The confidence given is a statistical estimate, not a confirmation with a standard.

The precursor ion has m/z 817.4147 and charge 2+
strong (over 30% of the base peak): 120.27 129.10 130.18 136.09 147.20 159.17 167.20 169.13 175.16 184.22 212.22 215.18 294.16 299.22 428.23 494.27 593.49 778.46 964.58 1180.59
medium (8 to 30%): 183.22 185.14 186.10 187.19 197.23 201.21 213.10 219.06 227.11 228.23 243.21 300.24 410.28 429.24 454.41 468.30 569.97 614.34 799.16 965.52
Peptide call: EIPNSEWGQVSLFK (confidence 0.99)
Mods: none
Formula: C75H112N18O23
Monoisotopic mass: 1632.8148 Da
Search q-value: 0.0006
Observed mass: 1632.815 Da
Fragment annotation: y1-H2O = 129.10, a2 = 215.18, y7 = 778.46, immonium F = 120.27, y1 = 147.20, immonium W = 159.17, y4 = 494.27, y2 = 294.16, y5 = 593.49, y8 = 964.58, y10 = 1180.59, b2 = 243.21, b4 = 454.41

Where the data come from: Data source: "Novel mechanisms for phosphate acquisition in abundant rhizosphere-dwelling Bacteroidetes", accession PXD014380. The sample was taken from Flavobacterium sp. 316. The digesting enzyme was trypsin. Spectra were acquired on Orbitrap Fusion ETD. Fragment tolerance: 0.5 m/z.